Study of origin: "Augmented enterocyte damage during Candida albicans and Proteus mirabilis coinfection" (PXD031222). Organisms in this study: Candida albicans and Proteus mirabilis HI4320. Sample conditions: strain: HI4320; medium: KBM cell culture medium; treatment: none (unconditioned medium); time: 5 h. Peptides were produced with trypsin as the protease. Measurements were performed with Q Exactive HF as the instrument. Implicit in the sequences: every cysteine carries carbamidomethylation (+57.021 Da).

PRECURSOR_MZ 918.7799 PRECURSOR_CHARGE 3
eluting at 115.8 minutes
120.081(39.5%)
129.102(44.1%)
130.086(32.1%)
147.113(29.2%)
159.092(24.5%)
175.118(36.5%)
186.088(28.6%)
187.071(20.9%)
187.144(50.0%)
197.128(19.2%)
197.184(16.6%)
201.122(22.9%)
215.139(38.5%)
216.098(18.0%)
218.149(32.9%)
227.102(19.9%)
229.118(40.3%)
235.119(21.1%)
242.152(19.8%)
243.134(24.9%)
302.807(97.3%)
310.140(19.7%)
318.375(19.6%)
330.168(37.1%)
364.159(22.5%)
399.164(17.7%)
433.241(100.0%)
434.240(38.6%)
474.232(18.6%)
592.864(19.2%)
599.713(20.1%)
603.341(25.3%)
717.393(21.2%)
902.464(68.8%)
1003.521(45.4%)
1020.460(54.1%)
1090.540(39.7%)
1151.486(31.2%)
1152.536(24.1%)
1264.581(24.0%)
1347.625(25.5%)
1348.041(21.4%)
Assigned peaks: y1-H2O 129.102 | y1-NH3 130.086 | y1 147.113 | internal GQ 186.088 | internal DA 187.071 | internal LT-CO 187.144 | internal LT-H2O 197.128 | a2 201.122 | internal LT 215.139 | internal SQ 216.098 | y2 218.149 | b2 229.118 | internal PH 235.119 | a3 330.168 | internal PHE 364.159 | y4 433.241 | y6 603.341 | y7 717.393 | y9 902.464 | y10 1003.521 | b9 1020.460 | y11 1090.540 | b10 1151.486 | b22-H2O²⁺ 1152.536 | b11 1264.581 | b12-H2O 1347.625
Rank 1: LDEEAPHEVMLTLDASTGQNAVSQAK, 90%
Mods: none | Elemental formula: C115H188N32O44S | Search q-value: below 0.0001 | Protein: Signal recognition particle receptor FtsY (ftsY, B4EX04) | Organism: Proteus mirabilis